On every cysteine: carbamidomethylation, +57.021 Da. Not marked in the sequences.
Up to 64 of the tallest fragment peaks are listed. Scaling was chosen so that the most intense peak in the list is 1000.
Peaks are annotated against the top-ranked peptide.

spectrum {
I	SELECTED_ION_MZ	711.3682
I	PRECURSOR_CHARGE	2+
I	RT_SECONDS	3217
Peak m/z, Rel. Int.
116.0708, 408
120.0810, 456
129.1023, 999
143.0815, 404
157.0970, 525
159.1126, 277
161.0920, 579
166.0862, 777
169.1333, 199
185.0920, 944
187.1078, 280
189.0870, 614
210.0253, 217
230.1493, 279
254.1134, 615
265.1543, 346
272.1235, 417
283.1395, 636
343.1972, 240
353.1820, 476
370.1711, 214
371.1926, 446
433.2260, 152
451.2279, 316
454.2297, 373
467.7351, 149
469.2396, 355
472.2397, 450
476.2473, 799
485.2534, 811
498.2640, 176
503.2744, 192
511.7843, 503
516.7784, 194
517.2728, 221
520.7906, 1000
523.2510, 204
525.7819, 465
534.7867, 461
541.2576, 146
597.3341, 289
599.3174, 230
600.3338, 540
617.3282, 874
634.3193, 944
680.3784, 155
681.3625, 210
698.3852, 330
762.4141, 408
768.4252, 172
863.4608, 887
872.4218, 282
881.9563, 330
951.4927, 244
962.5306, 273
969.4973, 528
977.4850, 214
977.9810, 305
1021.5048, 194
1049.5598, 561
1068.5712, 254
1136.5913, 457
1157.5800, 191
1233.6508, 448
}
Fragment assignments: {"166.09": "y1+ +F", "265.15": "y2+ +V", "634.32": "y6+", "762.41": "y7+ +K", "863.46": "y8+ +T", "962.53": "y9+ +V", "1049.56": "y10+ +S", "1136.59": "y11+ +S", "1233.65": "y12+ +P", "617.33": "y12++", "189.09": "b2+ +ST", "1157.58": "b12+", "541.26": "b6-H2O+", "161.09": "a2+", "254.11": "internal PSS-H2O", "272.12": "internal PSS", "283.14": "internal PAN", "370.17": "internal PANS", "371.19": "internal PSSV", "469.24": "internal PANSV", "472.24": "internal PSSVT", "600.33": "internal PSSVTK", "120.08": "imm F"}
Match: STPSSVTKPANSVF
Est. probability: 99%
Calculated mass: 1420.7198 Da | Bonds covered: 9 of 13 | Protein match: Zinc finger CCCH-type antiviral protein 1 (ZC3HAV1, Q7Z2W4) | Measured neutral mass: 1420.722 Da

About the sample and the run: The sample derives from Homo sapiens. Recorded for this sample: material: prefrontal cortex, sarkosyl-insoluble filament extract; clinical group: FTLD-TDP type C; extract: sarkosyl-insoluble, chymotrypsin digest; fraction: 3. The enzyme used for digestion was chymotrypsin. Spectra from Q Exactive Plus, fragmentation method HCD.